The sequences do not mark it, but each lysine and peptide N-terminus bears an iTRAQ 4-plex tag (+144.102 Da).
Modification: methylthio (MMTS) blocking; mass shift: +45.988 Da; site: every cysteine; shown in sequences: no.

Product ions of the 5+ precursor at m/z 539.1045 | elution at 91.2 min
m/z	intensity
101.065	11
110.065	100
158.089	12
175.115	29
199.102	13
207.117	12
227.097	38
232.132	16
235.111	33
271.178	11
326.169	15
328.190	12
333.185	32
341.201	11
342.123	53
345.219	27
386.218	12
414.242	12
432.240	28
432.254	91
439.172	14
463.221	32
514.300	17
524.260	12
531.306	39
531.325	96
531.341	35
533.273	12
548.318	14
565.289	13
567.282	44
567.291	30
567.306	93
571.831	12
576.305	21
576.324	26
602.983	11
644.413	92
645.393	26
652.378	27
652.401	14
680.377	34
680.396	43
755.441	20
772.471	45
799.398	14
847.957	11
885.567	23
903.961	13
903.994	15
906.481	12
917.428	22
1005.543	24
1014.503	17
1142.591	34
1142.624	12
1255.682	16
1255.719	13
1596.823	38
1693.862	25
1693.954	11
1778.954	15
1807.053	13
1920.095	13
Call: STPHIPEVHIPEDPILQLVSGLR (prob. 99%)
PTMs: only the fixed ones | Calculated mass: 2690.4877 Da | Bonds covered: 15 of 22 | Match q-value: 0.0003 | Protein match: Reticulon-like protein B4 (RTNLB4, Q9FFS0) | Neutral mass: 2690.486 Da | Order not fixed by the main ion series: S1-T2, P3-H4, P6-E7, P11-D13, G21-R23
Peak assignments:
m/z 158.09: y1-NH3
m/z 271.18: y2-NH3
m/z 326.17: internal PEV
m/z 333.19: b2
m/z 345.22: y3
m/z 414.24: y4-H2O
m/z 432.25: y4
m/z 514.30: y5-NH3
m/z 531.33: y5
m/z 565.29: b14 3+
m/z 567.31: b4
m/z 602.98: b15 3+
m/z 644.41: y6
m/z 680.38: b5
m/z 755.44: y7-NH3
m/z 772.47: y7
m/z 885.57: y8
m/z 903.99: b15 2+
m/z 906.48: b7
m/z 1005.54: b8
m/z 1142.62: b9
m/z 1255.68: b10
m/z 1596.82: b13
m/z 1693.86: b14

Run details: The sample analysed here came from Arabidopsis thaliana. The study searched for proteins downstream of the ubiquitin-conjugating enzyme PHO2 in Arabidopsis roots. It used iTRAQ-labelled quantitative membrane proteomics, comparing wild type and the pho2 mutant under two phosphate growth conditions, with SCX-fractionated replicate sets. Sample conditions: material: root; fraction: SCX fraction 48. The enzyme used for digestion was trypsin. Instrument = TripleTOF 5600.